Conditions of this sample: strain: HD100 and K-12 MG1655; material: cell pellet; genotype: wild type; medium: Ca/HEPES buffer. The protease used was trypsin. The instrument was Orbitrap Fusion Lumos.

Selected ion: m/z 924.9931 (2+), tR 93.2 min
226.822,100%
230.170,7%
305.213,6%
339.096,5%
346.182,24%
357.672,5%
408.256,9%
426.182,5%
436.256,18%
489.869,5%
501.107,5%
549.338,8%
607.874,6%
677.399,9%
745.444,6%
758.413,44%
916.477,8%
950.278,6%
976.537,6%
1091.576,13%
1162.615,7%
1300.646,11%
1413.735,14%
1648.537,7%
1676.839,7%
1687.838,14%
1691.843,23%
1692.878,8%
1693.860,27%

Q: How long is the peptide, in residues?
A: 14 residues in total.

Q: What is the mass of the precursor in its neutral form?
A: It comes to 1847.972 Da, via (m/z − 1.00728) × 2.

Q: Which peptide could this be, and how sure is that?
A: [TMTpro]-MLQEAVDALLDNGR
Confidence: very strong, 99%

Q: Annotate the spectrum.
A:
346.182 y(3)+
758.413 y(7)+
1300.646 y(12)+
1413.735 y(13)+
436.256 b(1)+
549.338 b(2)+
677.399 b(3)+
976.537 b(6)+
1091.576 b(7)+
1162.615 b(8)+
408.256 a(1)+
916.477 precursor-NH3++
305.213 whole tag

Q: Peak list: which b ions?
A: b1, b2, b3, b6, b7 and b8.

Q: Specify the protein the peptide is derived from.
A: DNA-directed RNA polymerase subunit beta' (rpoC, Q6MJ10), residues 298 to 311.

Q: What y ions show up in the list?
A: y3, y7, y12 and y13.